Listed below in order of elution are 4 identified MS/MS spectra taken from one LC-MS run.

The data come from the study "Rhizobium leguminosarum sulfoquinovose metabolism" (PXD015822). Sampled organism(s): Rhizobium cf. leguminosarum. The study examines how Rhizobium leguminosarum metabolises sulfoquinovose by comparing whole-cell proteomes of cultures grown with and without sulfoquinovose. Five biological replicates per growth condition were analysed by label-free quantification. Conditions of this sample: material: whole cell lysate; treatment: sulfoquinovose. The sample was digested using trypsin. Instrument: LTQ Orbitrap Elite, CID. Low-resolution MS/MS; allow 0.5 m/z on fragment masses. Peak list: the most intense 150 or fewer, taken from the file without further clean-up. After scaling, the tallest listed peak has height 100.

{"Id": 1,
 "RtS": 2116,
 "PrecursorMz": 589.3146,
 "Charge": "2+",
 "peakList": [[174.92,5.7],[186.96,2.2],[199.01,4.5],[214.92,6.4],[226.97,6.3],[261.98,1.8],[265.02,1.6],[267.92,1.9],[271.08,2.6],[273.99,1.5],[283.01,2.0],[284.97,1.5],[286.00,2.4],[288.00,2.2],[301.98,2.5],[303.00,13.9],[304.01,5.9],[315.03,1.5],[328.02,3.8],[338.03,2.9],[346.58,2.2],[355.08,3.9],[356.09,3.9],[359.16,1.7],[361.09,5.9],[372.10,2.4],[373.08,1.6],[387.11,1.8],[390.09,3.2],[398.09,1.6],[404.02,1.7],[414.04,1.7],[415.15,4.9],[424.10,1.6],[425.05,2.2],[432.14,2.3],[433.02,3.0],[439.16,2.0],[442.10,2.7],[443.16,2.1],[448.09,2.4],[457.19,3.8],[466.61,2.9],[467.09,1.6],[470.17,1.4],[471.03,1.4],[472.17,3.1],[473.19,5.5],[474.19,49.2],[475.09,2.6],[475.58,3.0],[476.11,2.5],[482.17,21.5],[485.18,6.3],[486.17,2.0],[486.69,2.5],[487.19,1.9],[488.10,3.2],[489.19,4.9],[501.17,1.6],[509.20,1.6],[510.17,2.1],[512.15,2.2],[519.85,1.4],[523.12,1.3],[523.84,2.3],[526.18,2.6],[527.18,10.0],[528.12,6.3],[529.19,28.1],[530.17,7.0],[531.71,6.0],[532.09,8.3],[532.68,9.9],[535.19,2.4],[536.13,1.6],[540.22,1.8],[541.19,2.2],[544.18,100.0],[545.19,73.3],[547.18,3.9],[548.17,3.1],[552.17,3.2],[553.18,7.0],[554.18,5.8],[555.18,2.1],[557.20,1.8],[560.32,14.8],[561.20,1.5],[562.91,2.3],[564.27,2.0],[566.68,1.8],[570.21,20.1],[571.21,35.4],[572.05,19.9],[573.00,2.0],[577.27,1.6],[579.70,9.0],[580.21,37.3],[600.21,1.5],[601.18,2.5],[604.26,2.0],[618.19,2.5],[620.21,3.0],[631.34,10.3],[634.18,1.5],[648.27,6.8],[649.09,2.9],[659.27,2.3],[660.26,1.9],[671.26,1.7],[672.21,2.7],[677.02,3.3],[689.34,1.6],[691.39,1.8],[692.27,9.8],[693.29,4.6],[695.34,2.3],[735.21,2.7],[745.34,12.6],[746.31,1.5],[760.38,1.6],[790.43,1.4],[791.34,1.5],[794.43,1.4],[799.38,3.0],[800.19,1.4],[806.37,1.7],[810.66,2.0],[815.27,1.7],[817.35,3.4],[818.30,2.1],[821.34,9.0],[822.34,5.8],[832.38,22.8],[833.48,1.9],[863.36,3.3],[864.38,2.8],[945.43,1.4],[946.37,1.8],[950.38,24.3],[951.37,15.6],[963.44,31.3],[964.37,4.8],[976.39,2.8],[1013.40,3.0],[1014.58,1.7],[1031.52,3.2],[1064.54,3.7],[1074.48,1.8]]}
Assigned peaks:
489.19  y4
560.32  y5
631.34  y6
745.34  y7
832.38  y8
963.44  y9
482.17  y9 2+
1064.54  y10
532.68  y10 2+
547.18  b5
618.19  b6
817.35  b8
1031.52  b10
415.15  b4-H2O
529.19  b5-H2O
601.18  b6-NH3
672.21  b7-NH3
799.38  b8-H2O
580.21  prec-H2O 2+
561.20  y5 iso1
746.31  y7 iso1
800.19  b8-H2O iso1
818.30  b8 iso1
833.48  y8 iso1
964.37  y9 iso1
Assignment: LTMSNAAQTLK (high)
Theoretical neutral mass: 1176.6173 Da | Bonds covered: 9 of 10 | Order not fixed by the main ion series: T9-L10

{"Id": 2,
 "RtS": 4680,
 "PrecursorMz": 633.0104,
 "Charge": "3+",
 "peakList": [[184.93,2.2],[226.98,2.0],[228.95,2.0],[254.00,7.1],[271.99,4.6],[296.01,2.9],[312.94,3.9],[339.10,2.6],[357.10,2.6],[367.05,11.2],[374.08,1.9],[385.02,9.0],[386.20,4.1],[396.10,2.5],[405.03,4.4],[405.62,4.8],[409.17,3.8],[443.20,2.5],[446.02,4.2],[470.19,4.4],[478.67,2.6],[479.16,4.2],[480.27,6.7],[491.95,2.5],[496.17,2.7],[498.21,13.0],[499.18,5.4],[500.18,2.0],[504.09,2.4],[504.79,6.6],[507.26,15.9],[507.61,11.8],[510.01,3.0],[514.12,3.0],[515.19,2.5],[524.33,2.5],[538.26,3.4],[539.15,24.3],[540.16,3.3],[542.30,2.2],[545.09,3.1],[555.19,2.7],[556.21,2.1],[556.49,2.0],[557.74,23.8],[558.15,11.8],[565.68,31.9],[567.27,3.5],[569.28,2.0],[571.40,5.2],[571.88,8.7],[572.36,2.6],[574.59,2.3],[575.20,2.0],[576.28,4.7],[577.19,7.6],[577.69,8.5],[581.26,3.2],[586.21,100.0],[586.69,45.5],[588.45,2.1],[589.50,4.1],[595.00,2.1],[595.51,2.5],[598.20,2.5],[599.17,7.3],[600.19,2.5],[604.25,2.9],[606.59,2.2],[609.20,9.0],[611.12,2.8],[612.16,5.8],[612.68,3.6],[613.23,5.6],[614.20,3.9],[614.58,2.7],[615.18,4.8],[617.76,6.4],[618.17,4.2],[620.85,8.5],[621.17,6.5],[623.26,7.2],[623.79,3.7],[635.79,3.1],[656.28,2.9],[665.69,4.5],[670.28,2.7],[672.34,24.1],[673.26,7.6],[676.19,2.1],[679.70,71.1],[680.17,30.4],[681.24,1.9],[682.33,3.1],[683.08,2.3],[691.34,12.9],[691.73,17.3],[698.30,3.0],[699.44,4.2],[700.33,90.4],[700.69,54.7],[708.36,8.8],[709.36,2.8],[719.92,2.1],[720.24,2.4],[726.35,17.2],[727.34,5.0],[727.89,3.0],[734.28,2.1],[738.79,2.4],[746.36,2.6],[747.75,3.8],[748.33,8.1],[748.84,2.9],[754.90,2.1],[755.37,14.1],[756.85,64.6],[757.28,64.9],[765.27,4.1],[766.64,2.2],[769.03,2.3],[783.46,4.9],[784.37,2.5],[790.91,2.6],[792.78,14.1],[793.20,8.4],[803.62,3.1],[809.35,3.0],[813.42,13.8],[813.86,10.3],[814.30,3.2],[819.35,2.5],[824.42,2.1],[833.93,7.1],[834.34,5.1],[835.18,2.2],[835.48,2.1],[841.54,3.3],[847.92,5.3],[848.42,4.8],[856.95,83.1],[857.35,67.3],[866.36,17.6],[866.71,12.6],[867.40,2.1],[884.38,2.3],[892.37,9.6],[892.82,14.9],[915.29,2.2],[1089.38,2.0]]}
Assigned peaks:
575.20  y5
672.34  y6
809.35  y7
507.26  y9 2+
557.74  y10 2+
586.21  y11 2+
700.33  y13 2+
757.28  y14 2+
813.42  y15 2+
856.95  y16 2+
571.88  y16 3+
892.82  y17 2+
385.02  b4
498.21  b5
884.38  b9
691.34  y13-H2O 2+
367.05  b4-H2O
609.20  b6-H2O
708.36  b7-H2O
866.36  b9-H2O
755.37  a8
726.35  b7 or b14 2+
499.18  b5 iso1
673.26  y6 iso1
709.36  b7-H2O iso1
Assignment: IASLLEVGTGFHPELTGR (high)
Theoretical neutral mass: 1896.0105 Da | Bonds covered: 11 of 17 | Order not fixed by the main ion series: E6-V7, G10-F11, E14-R18

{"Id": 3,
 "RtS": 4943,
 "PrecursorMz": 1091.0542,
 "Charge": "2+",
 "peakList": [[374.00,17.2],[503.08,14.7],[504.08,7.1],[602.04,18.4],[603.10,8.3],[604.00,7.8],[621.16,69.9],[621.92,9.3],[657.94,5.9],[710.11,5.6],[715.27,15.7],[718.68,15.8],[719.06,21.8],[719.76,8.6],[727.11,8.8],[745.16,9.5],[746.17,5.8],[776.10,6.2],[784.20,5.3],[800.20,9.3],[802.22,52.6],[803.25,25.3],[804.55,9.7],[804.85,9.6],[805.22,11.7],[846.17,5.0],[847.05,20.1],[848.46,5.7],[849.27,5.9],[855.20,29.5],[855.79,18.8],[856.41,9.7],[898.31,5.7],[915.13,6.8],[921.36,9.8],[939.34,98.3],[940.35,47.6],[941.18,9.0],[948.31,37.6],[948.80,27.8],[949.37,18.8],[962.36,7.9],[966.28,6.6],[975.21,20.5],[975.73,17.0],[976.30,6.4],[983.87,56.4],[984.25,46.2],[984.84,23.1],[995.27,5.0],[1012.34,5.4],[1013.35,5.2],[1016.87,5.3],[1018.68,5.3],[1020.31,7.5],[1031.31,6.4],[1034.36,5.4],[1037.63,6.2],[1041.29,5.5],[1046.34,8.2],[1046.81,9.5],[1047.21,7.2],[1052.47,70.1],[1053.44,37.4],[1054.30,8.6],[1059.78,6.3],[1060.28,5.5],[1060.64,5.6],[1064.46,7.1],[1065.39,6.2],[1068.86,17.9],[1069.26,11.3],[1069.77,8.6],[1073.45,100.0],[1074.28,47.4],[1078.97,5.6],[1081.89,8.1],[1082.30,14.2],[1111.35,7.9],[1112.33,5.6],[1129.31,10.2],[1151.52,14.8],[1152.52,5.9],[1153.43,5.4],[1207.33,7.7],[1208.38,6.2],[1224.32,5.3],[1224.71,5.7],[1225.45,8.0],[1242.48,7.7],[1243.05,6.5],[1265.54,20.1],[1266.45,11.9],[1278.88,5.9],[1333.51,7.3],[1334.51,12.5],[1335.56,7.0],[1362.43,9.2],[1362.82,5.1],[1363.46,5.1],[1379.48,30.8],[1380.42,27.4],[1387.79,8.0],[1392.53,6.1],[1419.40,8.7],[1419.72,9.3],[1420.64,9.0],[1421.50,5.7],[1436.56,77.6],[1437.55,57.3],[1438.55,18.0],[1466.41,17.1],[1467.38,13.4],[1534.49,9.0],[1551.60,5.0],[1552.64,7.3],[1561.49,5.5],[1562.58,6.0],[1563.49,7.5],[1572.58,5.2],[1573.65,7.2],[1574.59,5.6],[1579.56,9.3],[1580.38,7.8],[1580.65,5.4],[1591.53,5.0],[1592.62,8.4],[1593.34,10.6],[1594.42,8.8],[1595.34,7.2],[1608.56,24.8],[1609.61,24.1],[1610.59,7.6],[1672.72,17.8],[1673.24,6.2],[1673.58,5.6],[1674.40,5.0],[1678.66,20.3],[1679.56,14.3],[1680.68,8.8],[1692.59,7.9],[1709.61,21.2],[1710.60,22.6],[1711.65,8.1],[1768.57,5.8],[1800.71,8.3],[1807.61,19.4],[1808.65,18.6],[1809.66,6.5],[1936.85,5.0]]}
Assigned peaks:
374.00  y4
503.08  y5
715.27  y7
939.34  y9
1052.47  y10
1151.52  y11
1265.54  y12
1436.56  y14
718.68  y14 2+
1608.56  y16
804.85  y16 2+
1709.61  y17
855.20  y17 2+
948.31  y18 2+
983.87  y19 2+
745.16  b7
1129.31  b11
1242.48  b12
1466.41  b14
1579.56  b15
1678.66  b16
1807.61  b17
921.36  y9-H2O
1034.36  y10-H2O
1591.53  y16-NH3
1692.59  y17-NH3
727.11  b7-H2O
898.31  b9-H2O
1012.34  b10-H2O
1111.35  b11-H2O
1224.32  b12-H2O
1225.45  b12-NH3
1362.43  b13-NH3
1562.58  b15-NH3
602.04  y6 or a6
802.22  y8 or b8
1379.48  y13 or b13
1081.89  prec-H2O 2+
746.17  b7 iso1
940.35  y9 iso1
1053.44  y10 iso1
1152.52  y11 iso1
1266.45  y12 iso1
1437.55  y14 iso1
1467.38  b14 iso1
1580.38  b15 iso1
1609.61  y16 iso1
1679.56  b16 iso1
1710.60  y17 iso1
1808.65  b17 iso1
Assignment: TIAWTGDGNNVLHSLVEGAAR (high)
Theoretical neutral mass: 2180.0974 Da | Bonds covered: 13 of 20 | Order not fixed by the main ion series: T1-I2, G6-D7, G8-N9, H13-S14, G18-R21

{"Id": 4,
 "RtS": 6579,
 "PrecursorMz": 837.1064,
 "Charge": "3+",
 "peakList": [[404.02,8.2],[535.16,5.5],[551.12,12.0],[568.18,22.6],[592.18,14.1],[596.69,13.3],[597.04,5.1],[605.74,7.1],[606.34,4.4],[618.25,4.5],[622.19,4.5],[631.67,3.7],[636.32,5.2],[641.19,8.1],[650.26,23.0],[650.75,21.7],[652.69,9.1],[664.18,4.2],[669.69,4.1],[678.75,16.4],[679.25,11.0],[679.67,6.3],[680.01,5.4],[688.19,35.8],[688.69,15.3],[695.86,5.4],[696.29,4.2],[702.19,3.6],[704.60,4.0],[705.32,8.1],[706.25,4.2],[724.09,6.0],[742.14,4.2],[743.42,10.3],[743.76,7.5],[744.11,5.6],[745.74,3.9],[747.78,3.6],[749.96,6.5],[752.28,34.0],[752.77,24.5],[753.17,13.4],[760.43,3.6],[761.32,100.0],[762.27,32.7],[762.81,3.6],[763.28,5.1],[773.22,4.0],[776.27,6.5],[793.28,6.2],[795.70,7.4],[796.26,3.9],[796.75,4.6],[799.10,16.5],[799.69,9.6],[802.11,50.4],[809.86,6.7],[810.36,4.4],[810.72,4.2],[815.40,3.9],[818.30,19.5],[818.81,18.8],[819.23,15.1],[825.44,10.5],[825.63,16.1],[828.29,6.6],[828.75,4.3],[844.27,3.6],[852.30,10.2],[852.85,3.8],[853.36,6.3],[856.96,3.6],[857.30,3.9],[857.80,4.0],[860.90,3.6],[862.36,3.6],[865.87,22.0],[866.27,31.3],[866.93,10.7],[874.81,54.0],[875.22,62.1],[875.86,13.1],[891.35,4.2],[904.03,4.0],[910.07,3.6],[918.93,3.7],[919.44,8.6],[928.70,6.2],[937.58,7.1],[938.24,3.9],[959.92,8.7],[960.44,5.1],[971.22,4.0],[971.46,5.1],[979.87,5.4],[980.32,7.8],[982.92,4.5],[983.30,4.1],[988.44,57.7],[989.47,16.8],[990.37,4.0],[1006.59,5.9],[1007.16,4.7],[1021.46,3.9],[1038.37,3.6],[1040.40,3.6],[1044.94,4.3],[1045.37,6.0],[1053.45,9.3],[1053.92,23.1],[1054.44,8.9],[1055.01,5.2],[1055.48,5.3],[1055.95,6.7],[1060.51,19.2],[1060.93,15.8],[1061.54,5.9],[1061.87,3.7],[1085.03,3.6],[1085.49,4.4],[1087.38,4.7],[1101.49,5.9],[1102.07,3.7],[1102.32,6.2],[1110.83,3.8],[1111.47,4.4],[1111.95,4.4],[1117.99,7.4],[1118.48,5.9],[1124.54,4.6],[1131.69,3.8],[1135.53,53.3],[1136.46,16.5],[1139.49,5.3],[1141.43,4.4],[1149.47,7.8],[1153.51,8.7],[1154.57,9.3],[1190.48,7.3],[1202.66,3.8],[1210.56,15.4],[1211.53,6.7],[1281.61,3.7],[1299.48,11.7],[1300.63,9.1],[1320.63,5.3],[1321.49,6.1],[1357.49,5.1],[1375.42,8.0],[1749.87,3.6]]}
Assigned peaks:
404.02  y4
551.12  y5
664.18  y6
761.32  y7
988.44  y9
1202.66  y11
1299.48  y12
650.26  y12 2+
678.75  y13 2+
752.28  y14 2+
535.16  b6
636.32  b7
919.44  b9
1006.59  b10
1153.51  b11
1210.56  b12
818.81  b16 2+
875.22  b17 2+
1053.92  b20 2+
1135.53  b11-H2O
596.69  b12-H2O 2+
865.87  b17-H2O 2+
705.32  b14 2+ or a8
743.42  y7-H2O or y14-H2O 2+
762.27  y7 iso1
989.47  y9 iso1
1136.46  b11-H2O iso1
1211.53  b12 iso1
1300.63  y12 iso1
Assignment: GIHGGLTPWSFGPTLNLPIFDGGR (high)
Theoretical neutral mass: 2508.2914 Da | Bonds covered: 13 of 23 | Order not fixed by the main ion series: G1-L6, P8-W9, T14-L15, D21-R24